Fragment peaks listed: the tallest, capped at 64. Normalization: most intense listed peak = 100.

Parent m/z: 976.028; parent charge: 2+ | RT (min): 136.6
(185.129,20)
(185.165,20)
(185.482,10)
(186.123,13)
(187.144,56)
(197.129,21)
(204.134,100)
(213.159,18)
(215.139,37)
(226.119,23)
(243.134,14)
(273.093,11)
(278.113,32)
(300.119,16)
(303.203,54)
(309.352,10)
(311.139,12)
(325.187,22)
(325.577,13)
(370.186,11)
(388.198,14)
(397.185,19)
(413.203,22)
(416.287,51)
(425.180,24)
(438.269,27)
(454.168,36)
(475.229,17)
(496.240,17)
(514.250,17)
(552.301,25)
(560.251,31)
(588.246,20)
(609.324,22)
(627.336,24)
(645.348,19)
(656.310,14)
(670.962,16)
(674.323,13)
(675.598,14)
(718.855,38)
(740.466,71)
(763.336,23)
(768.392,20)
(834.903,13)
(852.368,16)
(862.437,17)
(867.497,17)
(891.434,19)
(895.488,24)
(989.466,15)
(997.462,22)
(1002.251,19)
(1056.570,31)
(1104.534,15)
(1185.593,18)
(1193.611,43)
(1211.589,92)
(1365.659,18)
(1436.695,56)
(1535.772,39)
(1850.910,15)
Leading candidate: TLSETLLHSNDPGAVLVGK
ID confidence: 99%
Modified residues: none | Molecular formula: C85H143N23O29 | Calculated mass: 1950.0422 Da | Share of listed intensity explained: 61% | Cleavages seen: 9 of 18 | Protein: LipD protein, putative (CT2049, Q8KAV2) | Taxon: Chlorobaculum tepidum | Residues whose order the peaks leave open: T1-L2, S3-L6, L7-H8, S9-D11, P12-G13, G18-K19
Fragment matches: 204.13 -> y(2); 1211.59 -> b(11); 740.47 -> y(8); 187.14 -> a(2); 1436.70 -> b(14); 303.20 -> y(3); 416.29 -> y(4); 1535.77 -> b(15); 718.86 -> b(14)(2+); 215.14 -> b(2); 454.17 -> internal HSND; 1056.57 -> y(11); 438.27 -> internal PGAVL; 627.34 -> b(6)-H2O; 895.49 -> b(8); 226.12 -> internal PGA; 413.20 -> b(4)-H2O; 325.19 -> internal PGAV; 197.13 -> b(2)-H2O; 768.39 -> b(15)(2+); 185.17 -> internal VL-CO; 645.35 -> b(6); 1365.66 -> b(13); 213.16 -> internal VL; 514.25 -> b(5)-H2O; 867.50 -> a(8); 674.32 -> b(13)-H2O(2+); 186.12 -> y(2)-H2O

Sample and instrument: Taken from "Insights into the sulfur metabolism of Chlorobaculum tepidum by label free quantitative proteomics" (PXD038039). The analysed material came from Chlorobaculum tepidum TLS. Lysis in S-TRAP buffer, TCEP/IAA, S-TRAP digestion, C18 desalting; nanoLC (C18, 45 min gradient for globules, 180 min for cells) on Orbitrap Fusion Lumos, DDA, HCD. Recorded for this sample: material: whole cell lysate; time: 20 hours post incubation. The peptides result from digestion with trypsin. The technique used to fragment the peptides was HCD.